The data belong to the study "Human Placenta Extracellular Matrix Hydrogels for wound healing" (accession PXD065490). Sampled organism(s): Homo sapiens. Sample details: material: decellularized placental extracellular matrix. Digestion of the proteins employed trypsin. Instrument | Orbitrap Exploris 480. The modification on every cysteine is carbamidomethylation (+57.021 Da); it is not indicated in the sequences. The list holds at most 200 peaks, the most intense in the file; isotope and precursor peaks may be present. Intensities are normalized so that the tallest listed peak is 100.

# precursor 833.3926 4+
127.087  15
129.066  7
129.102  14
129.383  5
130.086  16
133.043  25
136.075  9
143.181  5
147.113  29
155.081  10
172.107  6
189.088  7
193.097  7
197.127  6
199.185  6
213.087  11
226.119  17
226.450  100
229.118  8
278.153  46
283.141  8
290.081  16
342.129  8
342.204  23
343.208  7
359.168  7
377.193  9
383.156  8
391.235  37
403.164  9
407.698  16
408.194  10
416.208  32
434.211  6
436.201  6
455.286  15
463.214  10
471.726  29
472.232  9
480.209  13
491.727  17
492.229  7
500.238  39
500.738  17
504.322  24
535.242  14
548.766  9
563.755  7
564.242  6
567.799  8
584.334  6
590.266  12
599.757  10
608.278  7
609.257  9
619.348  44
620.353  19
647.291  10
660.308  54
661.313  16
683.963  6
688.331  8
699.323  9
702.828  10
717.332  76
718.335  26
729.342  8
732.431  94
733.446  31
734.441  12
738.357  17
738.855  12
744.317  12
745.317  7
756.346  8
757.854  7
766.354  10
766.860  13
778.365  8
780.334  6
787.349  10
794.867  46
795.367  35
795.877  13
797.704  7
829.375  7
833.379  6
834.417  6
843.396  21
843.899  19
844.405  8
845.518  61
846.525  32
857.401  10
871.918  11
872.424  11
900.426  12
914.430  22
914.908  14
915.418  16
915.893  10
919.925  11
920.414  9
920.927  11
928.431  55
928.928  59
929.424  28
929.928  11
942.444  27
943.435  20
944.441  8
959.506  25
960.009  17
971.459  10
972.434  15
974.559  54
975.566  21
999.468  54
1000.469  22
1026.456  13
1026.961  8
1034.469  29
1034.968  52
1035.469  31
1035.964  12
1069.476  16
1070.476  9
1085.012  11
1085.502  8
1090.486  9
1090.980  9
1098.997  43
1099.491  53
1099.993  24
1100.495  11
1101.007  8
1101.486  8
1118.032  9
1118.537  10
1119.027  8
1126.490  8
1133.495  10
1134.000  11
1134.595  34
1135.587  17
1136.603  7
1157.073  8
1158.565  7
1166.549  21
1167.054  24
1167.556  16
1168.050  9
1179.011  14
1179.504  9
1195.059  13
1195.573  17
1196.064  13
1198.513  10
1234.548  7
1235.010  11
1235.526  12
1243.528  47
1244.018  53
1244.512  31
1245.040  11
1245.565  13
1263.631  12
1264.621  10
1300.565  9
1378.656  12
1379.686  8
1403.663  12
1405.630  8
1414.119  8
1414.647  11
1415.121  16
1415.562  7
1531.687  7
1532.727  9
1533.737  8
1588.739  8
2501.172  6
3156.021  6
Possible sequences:
  GYRGPEGPQGPP(ox)GHQGPP(ox)GPDECEILDIIMK [more likely than not, 70%]
  none of these [less likely, 30%]
Neutral mass: 3329.541 Da
Labelled peaks: 147.113 y1, 278.153 y2, 391.235 y3, 504.322 y4, 619.348 y5, 732.431 y6, 845.518 y7, 974.559 y8, 1134.595 y9, 567.799 y9²⁺, 1263.631 y10, 1378.656 y11, 738.357 y12²⁺, 1532.727 y13, 766.860 y13²⁺, 871.918 y15²⁺, 900.426 y16²⁺, 1118.032 y20²⁺, 1166.549 y21²⁺, 1195.059 y22²⁺, 377.193 b3, 434.211 b4, 660.308 b6, 717.332 b7, 359.168 b7²⁺, 407.698 b8²⁺, 942.444 b9, 471.726 b9²⁺, 999.468 b10, 500.238 b10²⁺, 548.766 b11²⁺, 1403.663 b14, 1531.687 b15, 766.354 b15²⁺, 1588.739 b16, 794.867 b16²⁺, 843.396 b17²⁺, 928.431 b19²⁺, 1034.469 b21²⁺, 1098.997 b22²⁺, 1179.011 b23²⁺, 1243.528 b24²⁺, 1414.119 b27²⁺, 129.102 y1-H2O, 130.086 y1-NH3, 729.342 y12-H2O²⁺, 416.208 b4-H2O, 699.323 b7-H2O, 463.214 b9-NH3²⁺, 491.727 b10-NH3²⁺, 757.854 b15-NH3²⁺, 919.925 b19-NH3²⁺, 1090.486 b22-NH3²⁺, 1235.010 b24-NH3²⁺, 1405.630 b27-NH3²⁺, 193.097 a2, 127.087 int GP-CO, 155.081 int GP, 213.087 int PD, 226.119 int PQ, 229.118 int LD, 283.141 int GPQ, 290.081 int EC, 342.129 int PDE, 342.204 int ILD, 383.156 int P(ox)GPD, 403.164 int CEI, 455.286 int ILDI, 480.209 int PP(ox)GPD, 590.266 int PP(ox)GHQG, 133.043 Imm-C(cam), 136.075 Imm-Y, 343.208 int ILD iso1, 472.232 b9²⁺ iso1, 492.229 b10-NH3²⁺ iso1, 500.738 b10²⁺ iso1, 620.353 y5 iso1, 661.313 b6 iso1, 718.335 b7 iso1, 738.855 y12²⁺ iso1, 795.367 b16²⁺ iso1, 843.899 b17²⁺ iso1, 844.405 b17²⁺ iso2, 846.525 y7 iso1, 872.424 y15²⁺ iso1, 928.928 b19²⁺ iso1, 929.424 b19²⁺ iso2, 929.928 b19²⁺ iso3, 975.566 y8 iso1, 1000.469 b10 iso1, 1034.968 b21²⁺ iso1, 1035.469 b21²⁺ iso2, 1035.964 b21²⁺ iso3, 1090.980 b22-NH3²⁺ iso1, 1099.491 b22²⁺ iso1, 1099.993 b22²⁺ iso2, 1100.495 b22²⁺ iso3, 1118.537 y20²⁺ iso1, 1167.054 y21²⁺ iso1, 1167.556 y21²⁺ iso2, 1168.050 y21²⁺ iso3, 1179.504 b23²⁺ iso1, 1533.737 y13 iso1